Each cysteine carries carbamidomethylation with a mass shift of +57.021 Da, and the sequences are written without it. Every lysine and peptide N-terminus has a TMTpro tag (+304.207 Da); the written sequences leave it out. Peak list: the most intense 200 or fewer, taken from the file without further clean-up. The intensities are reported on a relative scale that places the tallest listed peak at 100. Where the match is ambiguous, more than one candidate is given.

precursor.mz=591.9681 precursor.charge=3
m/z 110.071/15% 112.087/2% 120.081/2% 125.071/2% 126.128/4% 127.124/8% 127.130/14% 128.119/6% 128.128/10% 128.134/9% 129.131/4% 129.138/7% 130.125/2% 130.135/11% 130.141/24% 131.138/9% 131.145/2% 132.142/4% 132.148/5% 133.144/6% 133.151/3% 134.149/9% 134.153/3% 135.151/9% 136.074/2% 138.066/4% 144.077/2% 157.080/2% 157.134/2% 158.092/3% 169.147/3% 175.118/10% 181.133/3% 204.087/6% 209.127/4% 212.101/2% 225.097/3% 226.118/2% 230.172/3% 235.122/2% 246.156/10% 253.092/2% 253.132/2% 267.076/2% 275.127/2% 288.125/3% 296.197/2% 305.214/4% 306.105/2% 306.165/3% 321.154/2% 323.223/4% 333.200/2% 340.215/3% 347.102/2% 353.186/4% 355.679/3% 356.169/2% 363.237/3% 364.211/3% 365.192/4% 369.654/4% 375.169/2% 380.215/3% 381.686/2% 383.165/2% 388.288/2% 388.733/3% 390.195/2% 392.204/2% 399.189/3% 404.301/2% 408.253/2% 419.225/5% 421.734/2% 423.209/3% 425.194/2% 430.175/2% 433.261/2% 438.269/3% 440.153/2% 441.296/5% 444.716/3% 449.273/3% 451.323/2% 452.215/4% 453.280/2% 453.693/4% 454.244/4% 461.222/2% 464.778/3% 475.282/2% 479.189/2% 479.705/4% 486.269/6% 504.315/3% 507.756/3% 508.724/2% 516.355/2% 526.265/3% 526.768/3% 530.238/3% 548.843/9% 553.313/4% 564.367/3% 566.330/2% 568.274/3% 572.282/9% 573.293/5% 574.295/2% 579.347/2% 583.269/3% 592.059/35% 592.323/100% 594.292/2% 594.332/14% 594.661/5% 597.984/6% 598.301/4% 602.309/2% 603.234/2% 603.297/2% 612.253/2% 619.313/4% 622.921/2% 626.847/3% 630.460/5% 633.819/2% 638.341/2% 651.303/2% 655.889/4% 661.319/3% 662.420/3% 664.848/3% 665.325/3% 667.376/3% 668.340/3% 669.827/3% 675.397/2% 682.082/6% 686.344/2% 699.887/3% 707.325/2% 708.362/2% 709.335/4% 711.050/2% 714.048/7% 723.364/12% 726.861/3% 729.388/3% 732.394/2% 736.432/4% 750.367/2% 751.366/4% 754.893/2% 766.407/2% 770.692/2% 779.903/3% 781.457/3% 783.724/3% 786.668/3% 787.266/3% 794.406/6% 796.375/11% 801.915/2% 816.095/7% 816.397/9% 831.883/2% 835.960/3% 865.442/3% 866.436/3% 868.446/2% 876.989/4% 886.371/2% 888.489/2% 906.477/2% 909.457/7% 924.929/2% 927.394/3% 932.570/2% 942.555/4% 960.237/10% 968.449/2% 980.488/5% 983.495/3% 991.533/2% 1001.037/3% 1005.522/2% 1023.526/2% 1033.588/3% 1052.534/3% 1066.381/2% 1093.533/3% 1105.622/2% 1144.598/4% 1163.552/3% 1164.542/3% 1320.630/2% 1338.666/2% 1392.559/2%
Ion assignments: [(130.14, "reporter"), (110.07, "immonium H"), (594.33, "b3"), (127.13, "reporter"), (723.36, "b4"), (796.38, "y6"), (130.14, "reporter"), (175.12, "y1"), (128.13, "reporter"), (134.15, "reporter"), (135.15, "reporter"), (131.14, "reporter"), (572.28, "y4"), (128.13, "reporter"), (127.12, "reporter"), (129.14, "reporter"), (909.46, "y7"), (794.41, "b5"), (133.14, "reporter"), (132.15, "reporter"), (980.49, "y8"), (132.14, "reporter"), (305.21, "whole tag"), (129.13, "reporter"), (709.34, "y5"), (126.13, "reporter"), (134.15, "reporter"), (526.27, "y9^2"), (661.32, "y12-NH3^2"), (726.86, "b11^2"), (669.83, "y12^2"), (158.09, "y1-NH3"), (526.77, "y9^2 13C"), (865.44, "b6"), (133.15, "reporter"), (1163.55, "y10-NH3"), (1320.63, "y12-H2O"), (131.15, "reporter"), (408.25, "a1"), (112.09, "immonium R-NH3"), (566.33, "a3"), (1338.67, "y12"), (136.07, "immonium Y"), (766.41, "a5"), (120.08, "immonium F")]
Best candidate: MSAEAALSHSYFR 99%
PTMs: only the fixed ones | Elemental formula: C72[13C]7H121N19[15N]2O23S | Calculated monoisotopic mass: 1772.8840 Da | Mass error: -0.9 ppm | Matched intensity: 32% | From protein: Cyclin-dependent kinase 18 (CDK18, Q07002) | Location: 414-426 | Organism: Homo sapiens | Neutral mass: 1772.882 Da

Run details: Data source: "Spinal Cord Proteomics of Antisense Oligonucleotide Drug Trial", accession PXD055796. Sampled organism(s): Homo sapiens. The sample: run type: fraction series; material: spinal cord tissue; extract: high-pH reversed-phase peptide fraction; fraction: 87. The digest was prepared with trypsin. Instrument and fragmentation method: Orbitrap Astral, HCD.